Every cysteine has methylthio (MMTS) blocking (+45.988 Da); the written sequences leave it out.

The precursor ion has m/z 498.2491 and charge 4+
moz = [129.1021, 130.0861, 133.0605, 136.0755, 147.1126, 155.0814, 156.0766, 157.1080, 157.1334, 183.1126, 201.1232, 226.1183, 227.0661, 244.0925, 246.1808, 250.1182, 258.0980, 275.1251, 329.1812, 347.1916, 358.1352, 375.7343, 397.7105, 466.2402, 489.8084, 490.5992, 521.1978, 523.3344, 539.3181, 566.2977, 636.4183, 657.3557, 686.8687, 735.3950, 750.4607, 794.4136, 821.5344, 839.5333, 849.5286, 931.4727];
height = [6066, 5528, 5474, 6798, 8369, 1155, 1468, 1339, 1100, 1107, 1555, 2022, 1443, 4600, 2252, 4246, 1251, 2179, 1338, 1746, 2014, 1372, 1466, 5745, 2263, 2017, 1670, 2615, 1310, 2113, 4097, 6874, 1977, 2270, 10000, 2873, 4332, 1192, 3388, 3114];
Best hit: not identified
Precursor neutral mass: 1988.967 Da

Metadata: The sample was taken from Marchantia polymorpha. Enzymatic digestion was performed using trypsin. Instrument and fragmentation method: Orbitrap Exploris 480, HCD.